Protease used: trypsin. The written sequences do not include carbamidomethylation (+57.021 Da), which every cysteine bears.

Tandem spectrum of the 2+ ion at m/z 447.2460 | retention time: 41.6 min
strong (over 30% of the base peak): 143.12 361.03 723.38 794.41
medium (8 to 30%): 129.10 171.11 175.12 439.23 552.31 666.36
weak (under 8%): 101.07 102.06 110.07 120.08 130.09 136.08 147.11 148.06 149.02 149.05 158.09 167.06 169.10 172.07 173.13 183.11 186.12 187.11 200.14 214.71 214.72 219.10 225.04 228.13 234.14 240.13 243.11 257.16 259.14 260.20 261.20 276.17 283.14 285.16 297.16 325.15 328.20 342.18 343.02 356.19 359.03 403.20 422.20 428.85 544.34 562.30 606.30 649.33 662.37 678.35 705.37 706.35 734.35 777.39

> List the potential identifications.
VAGNIYTR [firm]

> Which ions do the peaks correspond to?
136.08 is immonium Y, 143.12 is a2, 158.09 is y1-17, 171.11 is b2, 172.07 is internal GN, 175.12 is y1, 200.14 is a3, 228.13 is b3, 243.11 is internal AGN, 259.14 is y2-17, 276.17 is y2, 285.16 is internal GNI, 325.15 is b4-17, 342.18 is b4, 356.19 is internal AGNI, 422.20 is y3-17, 439.23 is y3, 552.31 is y4, 649.33 is y5-17, 666.36 is y5, 705.37 is y6-18, 706.35 is y6-17, 723.38 is y6, 777.39 is y7-17, 794.41 is y7

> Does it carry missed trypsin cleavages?
Count: 0.

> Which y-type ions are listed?
y1, y2, y3, y4, y5, y6 and y7.